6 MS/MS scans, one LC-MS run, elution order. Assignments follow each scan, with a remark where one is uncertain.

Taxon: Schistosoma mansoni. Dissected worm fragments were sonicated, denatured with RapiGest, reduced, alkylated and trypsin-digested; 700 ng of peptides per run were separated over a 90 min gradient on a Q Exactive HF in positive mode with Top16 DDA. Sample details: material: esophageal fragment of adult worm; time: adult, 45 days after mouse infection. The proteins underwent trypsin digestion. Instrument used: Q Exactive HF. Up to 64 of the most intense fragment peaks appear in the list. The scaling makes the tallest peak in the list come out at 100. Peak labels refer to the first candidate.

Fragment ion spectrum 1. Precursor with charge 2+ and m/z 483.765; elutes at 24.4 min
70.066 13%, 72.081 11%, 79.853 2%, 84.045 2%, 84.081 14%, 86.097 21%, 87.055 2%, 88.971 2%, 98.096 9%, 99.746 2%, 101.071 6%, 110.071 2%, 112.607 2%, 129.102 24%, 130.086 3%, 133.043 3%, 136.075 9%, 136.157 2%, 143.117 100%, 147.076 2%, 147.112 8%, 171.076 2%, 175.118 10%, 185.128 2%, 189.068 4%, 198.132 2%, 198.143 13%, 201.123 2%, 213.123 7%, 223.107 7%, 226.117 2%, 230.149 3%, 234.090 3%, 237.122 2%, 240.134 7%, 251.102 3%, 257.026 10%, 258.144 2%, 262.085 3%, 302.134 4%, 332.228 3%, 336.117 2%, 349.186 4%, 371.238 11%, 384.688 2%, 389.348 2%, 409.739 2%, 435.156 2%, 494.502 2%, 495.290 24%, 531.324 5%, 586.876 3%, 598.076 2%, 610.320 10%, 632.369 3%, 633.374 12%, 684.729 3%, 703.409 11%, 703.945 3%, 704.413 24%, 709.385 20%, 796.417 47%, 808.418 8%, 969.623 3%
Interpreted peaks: none made
Best hit: none found

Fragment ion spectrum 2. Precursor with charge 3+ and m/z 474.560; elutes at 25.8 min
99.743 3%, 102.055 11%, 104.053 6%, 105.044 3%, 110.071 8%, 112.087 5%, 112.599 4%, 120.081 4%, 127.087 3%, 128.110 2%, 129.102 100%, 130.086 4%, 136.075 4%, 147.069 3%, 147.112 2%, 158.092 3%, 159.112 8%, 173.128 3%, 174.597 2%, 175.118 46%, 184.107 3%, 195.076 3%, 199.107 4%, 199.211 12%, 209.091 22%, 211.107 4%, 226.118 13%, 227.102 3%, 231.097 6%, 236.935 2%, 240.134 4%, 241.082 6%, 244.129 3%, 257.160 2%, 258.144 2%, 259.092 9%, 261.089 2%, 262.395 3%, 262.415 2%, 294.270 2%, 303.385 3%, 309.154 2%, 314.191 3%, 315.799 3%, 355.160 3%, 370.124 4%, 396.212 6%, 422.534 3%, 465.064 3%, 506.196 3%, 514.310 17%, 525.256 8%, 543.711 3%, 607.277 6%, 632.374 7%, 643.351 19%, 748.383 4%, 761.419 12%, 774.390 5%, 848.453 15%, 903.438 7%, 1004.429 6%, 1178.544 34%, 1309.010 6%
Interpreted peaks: 175.118 y1, 396.212 y6 2+, 525.256 y8 2+, 1178.544 y9, 244.129 b2, 158.092 y1-NH3, 314.191 y2-NH3, 514.310 y4-NH3, 643.351 y5-NH3, 774.390 y6-NH3, 903.438 y7-NH3, 226.118 b2-H2O, 227.102 b2-NH3, 355.160 b3-H2O, 102.055 imm(E), 104.053 imm(M), 112.087 imm(R-NH3)
Best hit: DKEEEMESLRR (90%)
Species: Schistosoma mansoni

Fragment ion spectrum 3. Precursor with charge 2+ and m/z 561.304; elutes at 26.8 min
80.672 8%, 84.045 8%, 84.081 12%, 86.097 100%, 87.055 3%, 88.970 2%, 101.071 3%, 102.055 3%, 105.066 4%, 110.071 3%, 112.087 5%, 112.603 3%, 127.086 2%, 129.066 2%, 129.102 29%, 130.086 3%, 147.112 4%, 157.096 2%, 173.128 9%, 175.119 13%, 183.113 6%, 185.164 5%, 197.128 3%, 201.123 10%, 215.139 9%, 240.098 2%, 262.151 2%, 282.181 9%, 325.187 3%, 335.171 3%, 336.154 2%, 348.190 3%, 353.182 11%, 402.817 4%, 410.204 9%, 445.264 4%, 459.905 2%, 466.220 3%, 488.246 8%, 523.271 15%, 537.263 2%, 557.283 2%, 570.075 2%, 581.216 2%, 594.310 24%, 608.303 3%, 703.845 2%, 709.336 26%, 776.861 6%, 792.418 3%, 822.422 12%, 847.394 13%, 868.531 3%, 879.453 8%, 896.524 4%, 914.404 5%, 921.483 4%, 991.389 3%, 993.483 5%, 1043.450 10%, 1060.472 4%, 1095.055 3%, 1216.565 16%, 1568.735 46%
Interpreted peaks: none made
Best hit: not identified

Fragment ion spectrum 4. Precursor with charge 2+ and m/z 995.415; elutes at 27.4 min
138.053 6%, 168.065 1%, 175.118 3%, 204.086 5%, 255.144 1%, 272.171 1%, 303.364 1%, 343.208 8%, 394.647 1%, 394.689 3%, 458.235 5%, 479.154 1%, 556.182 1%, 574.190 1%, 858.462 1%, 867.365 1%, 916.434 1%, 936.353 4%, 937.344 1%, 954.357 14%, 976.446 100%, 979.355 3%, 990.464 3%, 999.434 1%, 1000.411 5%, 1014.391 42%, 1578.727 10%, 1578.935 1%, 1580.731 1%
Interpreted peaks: none made
Best hit: unidentified

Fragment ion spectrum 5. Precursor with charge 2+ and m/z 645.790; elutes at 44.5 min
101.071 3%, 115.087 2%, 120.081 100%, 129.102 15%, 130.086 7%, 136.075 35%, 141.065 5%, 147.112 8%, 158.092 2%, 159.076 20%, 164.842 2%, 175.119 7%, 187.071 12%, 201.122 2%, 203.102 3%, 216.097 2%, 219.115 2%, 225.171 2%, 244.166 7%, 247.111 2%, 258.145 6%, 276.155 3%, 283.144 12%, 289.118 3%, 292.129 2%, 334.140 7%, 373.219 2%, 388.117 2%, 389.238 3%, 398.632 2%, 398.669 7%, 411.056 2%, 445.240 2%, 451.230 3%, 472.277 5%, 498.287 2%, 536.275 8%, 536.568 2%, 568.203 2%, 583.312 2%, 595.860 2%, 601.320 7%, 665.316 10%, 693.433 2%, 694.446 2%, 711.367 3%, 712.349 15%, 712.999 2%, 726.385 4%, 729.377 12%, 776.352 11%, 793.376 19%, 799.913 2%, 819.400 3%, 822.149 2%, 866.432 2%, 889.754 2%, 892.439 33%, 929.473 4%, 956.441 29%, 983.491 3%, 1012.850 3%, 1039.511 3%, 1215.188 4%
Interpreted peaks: none made
Best hit: no peptide assigned
A peptide near this m/z would explain some peaks: DAFYQEM(+15.99)LEK, 2+, precursor 645.29. Ions: 147.112 y1, 187.071 b2, 276.155 y2, 334.140 b3, 389.238 y3, 536.275 y4, 665.316 y5, 793.376 y6, 956.441 y7

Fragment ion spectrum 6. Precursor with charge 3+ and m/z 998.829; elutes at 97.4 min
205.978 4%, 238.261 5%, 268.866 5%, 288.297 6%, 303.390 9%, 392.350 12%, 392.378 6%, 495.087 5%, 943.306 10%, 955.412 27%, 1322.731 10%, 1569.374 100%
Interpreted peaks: none made
Best hit: no peptide assigned